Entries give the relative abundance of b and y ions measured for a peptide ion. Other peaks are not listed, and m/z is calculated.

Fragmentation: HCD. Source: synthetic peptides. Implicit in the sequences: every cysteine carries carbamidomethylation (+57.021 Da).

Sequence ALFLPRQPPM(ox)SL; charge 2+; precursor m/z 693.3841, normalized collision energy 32
132.102[22] = y1
185.128[358] = b2
219.134[96] = y2
332.197[655] = b3
366.169[9] = y3
413.750[11] = b7++
445.281[36] = b4
463.222[73] = y4
471.247[148] = y8++
510.803[9] = b9++
527.789[51] = y9++
560.275[237] = y5
584.321[5] = b10++
601.324[6] = y10++
688.333[11] = y6
698.435[98] = b6
826.493[232] = b7
844.435[35] = y7
941.487[999] = y8
1054.571[133] = y9
1167.634[38] = b10
1201.640[108] = y10
1254.666[7] = b11

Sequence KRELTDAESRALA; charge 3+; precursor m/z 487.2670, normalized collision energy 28
203.139[76] = y2
207.627[5] = b3++
264.169[60] = b4++
285.203[19] = b2
314.692[181] = b5++
323.680[35] = y6++
359.198[79] = y7++
372.206[909] = b6++
407.725[374] = b7++
416.712[7] = y8++
430.277[97] = y4
467.235[25] = y9++
472.246[322] = b8++
515.762[28] = b9++
517.309[999] = y5
527.330[99] = b4
593.812[77] = b10++
629.331[413] = b11++
646.352[749] = y6
666.349[57] = y12++
685.873[328] = b12++
717.389[520] = y7
743.405[164] = b6
814.442[84] = b7
832.416[251] = y8
933.464[33] = y9
943.484[10] = b8

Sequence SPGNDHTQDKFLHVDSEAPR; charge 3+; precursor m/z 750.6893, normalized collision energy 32
175.119[111] = y1
185.092[129] = b2
272.172[71] = y2
343.209[269] = y3
356.156[90] = b4
455.723[761] = y8++
471.183[280] = b5
512.265[100] = y9++
559.283[517] = y5
585.799[145] = y10++
608.242[75] = b6
614.273[109] = b11++
649.846[312] = y11++
670.815[133] = b12++
674.310[999] = y6
707.360[139] = y12++
739.345[522] = b13++
773.379[998] = y7
788.879[296] = b14++
821.913[221] = y14++
890.442[348] = y15++
910.438[785] = y8
947.956[105] = y16++
952.375[262] = b9
989.948[108] = b18++
1004.977[95] = y17++
1023.522[327] = y9
1033.488[235] = y18++
1080.470[112] = b10
1170.590[143] = y10
1227.539[93] = b11

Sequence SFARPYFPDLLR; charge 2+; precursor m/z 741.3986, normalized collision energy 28
175.119[305] = y1
235.108[109] = b2
288.203[27] = y2
306.145[41] = b3
401.287[999] = y3
435.219[13] = b7++
462.246[337] = b4
462.253[337] = y7++
510.779[57] = y8++
541.259[37] = b9++
588.830[13] = y9++
597.801[54] = b10++
613.367[79] = y5
624.348[39] = y10++
654.343[16] = b11++
722.362[25] = b6
760.435[39] = y6
869.430[116] = b7
1020.551[480] = y8
1081.510[739] = b9
1194.594[89] = b10
1307.678[180] = b11

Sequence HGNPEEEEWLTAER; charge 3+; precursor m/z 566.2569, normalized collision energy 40
175.119[662] = y1
195.088[210] = b2
304.162[64] = y2
309.131[581] = b3
375.199[264] = y3
476.246[999] = y4
535.226[223] = b5
589.330[697] = y5
664.269[246] = b6
775.410[420] = y6
793.311[254] = b7
904.452[64] = y7
922.354[316] = b8
1108.433[47] = b9

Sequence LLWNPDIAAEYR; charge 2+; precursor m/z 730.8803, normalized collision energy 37
175.119[499] = y1
227.175[355] = b2
338.182[198] = y2
413.255[93] = b3
538.262[132] = y4
609.299[221] = y5
722.383[479] = y6
837.410[105] = y7
934.463[999] = y8
1048.506[233] = y9
1234.585[188] = y10